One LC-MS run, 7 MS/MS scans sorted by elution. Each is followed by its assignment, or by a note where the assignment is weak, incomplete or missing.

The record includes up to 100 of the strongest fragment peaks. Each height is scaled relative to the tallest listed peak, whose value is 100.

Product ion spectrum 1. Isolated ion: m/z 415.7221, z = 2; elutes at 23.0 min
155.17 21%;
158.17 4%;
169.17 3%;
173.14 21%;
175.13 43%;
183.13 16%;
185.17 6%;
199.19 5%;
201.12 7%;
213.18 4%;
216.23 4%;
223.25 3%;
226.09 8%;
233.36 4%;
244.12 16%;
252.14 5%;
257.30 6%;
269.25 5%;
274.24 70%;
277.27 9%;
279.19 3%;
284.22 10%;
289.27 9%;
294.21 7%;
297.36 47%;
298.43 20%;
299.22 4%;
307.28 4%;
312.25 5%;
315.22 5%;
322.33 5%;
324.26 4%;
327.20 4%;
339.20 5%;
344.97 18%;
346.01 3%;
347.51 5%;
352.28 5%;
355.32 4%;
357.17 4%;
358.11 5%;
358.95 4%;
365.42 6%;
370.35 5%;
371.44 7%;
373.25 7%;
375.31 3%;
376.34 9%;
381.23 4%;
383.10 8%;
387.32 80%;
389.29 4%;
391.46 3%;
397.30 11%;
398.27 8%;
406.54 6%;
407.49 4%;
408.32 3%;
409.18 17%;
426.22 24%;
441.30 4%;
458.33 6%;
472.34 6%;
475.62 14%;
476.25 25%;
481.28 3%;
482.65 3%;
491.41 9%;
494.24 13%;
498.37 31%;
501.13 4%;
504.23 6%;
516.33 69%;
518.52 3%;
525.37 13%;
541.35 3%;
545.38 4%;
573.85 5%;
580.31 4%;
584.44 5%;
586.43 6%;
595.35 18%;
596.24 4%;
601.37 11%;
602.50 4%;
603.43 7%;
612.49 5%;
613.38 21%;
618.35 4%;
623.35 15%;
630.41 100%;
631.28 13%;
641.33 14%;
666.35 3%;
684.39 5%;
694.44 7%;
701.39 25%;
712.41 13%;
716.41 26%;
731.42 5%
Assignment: EANELVR (prob. 95%)
PTMs: none | Share of listed intensity explained: 42% | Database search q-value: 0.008
Ion assignments:
y1-NH3 158.17
a2 173.14
y1 175.13
b2-H2O 183.13
b2 201.12
y2 274.24
b3 315.22
y3 387.32
b4-H2O 426.22
y4 516.33
y5-NH3 613.38
y5 630.41
y5 M+1 631.28
y6-NH3 684.39
y6 701.39

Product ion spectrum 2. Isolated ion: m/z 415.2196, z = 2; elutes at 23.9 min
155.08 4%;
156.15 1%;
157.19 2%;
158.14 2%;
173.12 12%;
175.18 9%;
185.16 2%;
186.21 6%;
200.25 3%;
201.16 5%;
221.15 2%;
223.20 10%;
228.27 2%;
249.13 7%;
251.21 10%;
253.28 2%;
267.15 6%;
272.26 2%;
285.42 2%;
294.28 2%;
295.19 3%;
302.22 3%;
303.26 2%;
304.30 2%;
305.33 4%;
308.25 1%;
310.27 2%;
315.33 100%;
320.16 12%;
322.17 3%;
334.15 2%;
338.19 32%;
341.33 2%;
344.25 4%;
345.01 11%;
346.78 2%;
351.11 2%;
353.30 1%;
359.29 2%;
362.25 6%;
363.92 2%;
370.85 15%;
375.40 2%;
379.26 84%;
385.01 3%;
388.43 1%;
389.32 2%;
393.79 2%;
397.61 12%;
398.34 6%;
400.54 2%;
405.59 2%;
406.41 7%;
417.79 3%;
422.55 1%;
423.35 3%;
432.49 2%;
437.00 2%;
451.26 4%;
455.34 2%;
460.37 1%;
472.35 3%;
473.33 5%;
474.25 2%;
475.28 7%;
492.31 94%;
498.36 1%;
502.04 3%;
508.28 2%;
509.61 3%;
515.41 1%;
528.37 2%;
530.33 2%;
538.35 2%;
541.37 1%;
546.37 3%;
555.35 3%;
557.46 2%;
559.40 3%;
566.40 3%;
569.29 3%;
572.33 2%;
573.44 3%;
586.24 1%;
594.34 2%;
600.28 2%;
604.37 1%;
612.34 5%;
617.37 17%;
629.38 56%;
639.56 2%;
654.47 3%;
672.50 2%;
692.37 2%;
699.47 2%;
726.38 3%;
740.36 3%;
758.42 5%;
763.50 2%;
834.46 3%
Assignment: AEHIGFR (prob. 95%)
PTMs: none | Share of listed intensity explained: 65% | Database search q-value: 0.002
Ion assignments:
y1-NH3 158.14
a2 173.12
y1 175.18
b2 201.16
y5++ 315.33
b3-H2O 320.16
y2 322.17
b3 338.19
y3-NH3 362.25
y6-H2O++ 370.85
y3 379.26
b4 451.26
y4-NH3 475.28
y4 492.31
b5 508.28
y5-NH3 612.34
y5 629.38
y6 758.42

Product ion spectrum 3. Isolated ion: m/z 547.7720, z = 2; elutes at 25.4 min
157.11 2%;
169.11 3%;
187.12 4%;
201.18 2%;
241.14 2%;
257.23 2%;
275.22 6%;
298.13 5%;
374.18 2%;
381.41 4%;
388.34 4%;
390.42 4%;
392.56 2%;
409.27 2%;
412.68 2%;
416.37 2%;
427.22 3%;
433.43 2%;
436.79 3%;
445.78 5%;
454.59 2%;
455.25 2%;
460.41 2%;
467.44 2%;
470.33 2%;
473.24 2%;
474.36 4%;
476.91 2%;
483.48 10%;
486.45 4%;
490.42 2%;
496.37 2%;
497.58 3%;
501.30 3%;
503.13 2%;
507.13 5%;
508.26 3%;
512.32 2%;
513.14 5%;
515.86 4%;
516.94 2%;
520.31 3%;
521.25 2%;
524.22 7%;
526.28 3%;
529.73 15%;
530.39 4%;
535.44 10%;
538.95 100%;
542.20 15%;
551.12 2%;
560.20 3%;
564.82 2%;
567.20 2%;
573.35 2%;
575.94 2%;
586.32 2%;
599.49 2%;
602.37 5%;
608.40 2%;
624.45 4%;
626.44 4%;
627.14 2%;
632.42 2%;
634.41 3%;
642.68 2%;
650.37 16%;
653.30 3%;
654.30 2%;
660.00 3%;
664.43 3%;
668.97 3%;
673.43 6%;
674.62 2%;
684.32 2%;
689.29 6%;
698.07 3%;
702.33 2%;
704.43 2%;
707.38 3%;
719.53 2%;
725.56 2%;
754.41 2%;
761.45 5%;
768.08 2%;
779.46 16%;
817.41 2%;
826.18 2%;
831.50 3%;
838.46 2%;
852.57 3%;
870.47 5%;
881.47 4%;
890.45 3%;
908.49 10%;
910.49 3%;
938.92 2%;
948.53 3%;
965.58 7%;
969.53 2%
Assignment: EGEEDFLKK (prob. 99%)
PTMs: none | Share of listed intensity explained: 51% | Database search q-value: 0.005
Ion assignments:
b2-H2O 169.11
b2 187.12
y2-H2O 257.23
y2 275.22
b3-H2O 298.13
y3 388.34
b4-H2O 427.22
y8++ 483.48
y4 535.44
p-H2O++ 538.95
b5-H2O 542.20
b5 560.20
y5 650.37
b6-H2O 689.29
b6 707.38
y6-H2O 761.45
y6 779.46
y7-H2O 890.45
y7 908.49
y8 965.58

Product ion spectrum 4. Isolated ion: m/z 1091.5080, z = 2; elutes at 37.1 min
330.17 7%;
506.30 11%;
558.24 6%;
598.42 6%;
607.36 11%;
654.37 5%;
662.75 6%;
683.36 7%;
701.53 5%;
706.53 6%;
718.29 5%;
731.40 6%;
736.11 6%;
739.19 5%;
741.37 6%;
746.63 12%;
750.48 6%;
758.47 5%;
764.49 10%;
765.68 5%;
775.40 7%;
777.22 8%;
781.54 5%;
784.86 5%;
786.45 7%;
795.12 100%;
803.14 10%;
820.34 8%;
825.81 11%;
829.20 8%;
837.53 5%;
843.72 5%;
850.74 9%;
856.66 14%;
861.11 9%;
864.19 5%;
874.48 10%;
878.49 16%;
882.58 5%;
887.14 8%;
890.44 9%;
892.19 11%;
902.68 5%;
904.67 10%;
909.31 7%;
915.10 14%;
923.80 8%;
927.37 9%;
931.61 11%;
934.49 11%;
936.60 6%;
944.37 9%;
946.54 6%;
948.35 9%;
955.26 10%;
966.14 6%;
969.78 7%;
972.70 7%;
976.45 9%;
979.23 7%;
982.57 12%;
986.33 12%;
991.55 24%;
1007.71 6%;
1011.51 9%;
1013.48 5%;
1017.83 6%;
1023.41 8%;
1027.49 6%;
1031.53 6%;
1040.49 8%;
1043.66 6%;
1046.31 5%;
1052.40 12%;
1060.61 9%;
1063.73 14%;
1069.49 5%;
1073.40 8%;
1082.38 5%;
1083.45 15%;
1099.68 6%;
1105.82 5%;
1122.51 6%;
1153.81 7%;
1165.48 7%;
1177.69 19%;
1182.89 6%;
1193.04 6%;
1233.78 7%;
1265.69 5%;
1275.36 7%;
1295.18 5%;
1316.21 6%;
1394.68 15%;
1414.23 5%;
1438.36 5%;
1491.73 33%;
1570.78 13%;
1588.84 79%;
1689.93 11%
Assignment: VETYTPPGC(cam)WGPMVTPSFR (prob. 99%)
PTMs: carbamidomethylation on C9 | Share of listed intensity explained: 37% | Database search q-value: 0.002
Ion assignments:
b3 330.17
y4 506.30
y5 607.36
y6 706.53
y13++ 746.63
y14++ 795.12
y7-NH3 820.34
y7 837.53
y8 934.49
y9 991.55
y10 1177.69
y12 1394.68
y13 1491.73
y14-H2O 1570.78
y14 1588.84
y15 1689.93

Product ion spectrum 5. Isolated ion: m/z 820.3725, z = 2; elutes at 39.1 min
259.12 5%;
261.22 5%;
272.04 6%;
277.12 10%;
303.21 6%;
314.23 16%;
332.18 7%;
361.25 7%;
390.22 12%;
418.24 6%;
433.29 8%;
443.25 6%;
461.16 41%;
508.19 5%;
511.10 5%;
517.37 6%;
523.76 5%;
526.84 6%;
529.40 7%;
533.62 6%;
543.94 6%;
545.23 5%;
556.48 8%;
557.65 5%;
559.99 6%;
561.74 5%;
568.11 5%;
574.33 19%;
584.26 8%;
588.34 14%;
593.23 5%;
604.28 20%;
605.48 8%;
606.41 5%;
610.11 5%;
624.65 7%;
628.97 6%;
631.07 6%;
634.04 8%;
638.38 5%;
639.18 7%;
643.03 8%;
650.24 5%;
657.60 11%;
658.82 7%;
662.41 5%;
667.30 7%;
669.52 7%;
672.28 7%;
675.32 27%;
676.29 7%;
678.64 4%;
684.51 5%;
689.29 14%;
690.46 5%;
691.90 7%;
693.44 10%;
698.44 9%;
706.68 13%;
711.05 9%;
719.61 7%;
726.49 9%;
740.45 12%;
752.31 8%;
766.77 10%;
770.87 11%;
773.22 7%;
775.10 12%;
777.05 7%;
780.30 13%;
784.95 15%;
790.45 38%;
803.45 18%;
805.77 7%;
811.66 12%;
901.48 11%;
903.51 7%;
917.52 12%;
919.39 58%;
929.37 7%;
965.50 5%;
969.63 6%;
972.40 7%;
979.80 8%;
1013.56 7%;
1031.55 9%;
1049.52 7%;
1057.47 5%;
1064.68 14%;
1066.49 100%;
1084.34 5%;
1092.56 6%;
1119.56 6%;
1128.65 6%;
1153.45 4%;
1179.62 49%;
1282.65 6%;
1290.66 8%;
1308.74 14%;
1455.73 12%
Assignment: no reliable match

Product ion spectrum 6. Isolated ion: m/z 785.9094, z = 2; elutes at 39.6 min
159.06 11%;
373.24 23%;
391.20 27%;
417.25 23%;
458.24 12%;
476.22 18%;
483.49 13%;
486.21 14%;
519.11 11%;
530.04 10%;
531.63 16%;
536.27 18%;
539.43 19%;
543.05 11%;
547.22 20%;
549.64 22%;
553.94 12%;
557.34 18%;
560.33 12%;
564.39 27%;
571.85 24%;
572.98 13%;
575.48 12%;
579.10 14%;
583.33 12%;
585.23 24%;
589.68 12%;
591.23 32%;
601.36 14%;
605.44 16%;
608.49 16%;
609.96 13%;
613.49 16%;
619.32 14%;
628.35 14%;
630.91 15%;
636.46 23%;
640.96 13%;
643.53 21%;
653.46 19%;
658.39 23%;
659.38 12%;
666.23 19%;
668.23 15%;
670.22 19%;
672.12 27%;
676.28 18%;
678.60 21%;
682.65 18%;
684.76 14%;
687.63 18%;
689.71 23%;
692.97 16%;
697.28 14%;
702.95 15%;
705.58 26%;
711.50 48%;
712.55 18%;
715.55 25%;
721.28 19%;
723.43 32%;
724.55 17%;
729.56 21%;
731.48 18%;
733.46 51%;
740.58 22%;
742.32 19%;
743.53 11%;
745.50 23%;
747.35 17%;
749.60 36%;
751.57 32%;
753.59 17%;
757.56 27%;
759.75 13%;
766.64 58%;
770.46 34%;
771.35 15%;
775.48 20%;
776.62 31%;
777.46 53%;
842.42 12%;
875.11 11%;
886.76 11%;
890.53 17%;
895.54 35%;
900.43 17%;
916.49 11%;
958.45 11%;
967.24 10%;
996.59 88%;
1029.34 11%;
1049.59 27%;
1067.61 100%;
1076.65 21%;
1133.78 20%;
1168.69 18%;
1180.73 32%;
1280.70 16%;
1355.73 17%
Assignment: SSDTLATLAFFGNVK (prob. 98%)
PTMs: none | Share of listed intensity explained: 32% | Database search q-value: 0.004
Ion assignments:
b4-H2O 373.24
b4 391.20
y4 417.25
a5 476.22
b5-H2O 486.21
b6-H2O 557.34
y5 564.39
y11++ 591.23
b7-H2O 658.39
b7-H2O M+1 659.38
b7 676.28
y6 711.50
y6 M+1 712.55
y14-H2O++ 733.46
p-H2O++ 776.62
b9-H2O 842.42
y8 895.54
y9 996.59
y10-H2O 1049.59
y10 1067.61
y11 1180.73

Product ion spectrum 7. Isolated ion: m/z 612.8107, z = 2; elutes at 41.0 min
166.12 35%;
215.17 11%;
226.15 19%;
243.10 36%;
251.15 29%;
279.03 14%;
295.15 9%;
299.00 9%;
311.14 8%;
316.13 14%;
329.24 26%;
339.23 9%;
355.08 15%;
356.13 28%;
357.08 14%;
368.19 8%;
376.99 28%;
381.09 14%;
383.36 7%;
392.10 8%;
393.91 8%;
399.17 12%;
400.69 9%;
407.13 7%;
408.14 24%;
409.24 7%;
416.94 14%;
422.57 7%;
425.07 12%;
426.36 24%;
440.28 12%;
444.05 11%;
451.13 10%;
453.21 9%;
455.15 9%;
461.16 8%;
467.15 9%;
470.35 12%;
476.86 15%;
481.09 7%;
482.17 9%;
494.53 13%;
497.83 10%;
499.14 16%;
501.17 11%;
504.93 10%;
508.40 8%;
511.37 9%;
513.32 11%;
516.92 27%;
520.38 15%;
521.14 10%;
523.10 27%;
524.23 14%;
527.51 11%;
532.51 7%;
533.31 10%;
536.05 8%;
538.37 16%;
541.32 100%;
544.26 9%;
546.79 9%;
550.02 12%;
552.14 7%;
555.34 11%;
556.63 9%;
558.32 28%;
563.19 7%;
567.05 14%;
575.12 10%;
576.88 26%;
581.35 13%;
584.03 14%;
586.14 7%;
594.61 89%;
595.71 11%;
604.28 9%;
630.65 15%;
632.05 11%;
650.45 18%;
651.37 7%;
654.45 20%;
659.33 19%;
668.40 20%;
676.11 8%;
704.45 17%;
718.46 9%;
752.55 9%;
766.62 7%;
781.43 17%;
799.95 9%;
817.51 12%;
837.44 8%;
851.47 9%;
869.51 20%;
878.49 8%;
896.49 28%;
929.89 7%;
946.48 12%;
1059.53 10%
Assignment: LELPQSIDYF (prob. 95%)
PTMs: none | Share of listed intensity explained: 17% | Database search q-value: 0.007
Ion assignments:
y1 166.12
a2 215.17
b2 243.10
y2-H2O 311.14
y2 329.24
y3 444.05
b4 453.21
b5 581.35
b6 668.40
b7 781.43
y7 869.51
b8-H2O 878.49
b8 896.49
b9 1059.53

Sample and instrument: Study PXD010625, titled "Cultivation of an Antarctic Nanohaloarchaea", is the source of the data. Sample details: run type: fraction series; organism: Candidatus Nanohaloarchaeum antarcticus with Halorubrum lacusprofundi (enrichment co-culture); material: cells (whole cell protein extract); extract: SDS-PAGE gel slice, in-gel trypsin digest; fraction: gel slice 95-175 kDa. The protease here was trypsin. Instrument: Orbitrap Fusion Lumos. Fragments were measured at unit resolution, so match them within 0.5 m/z.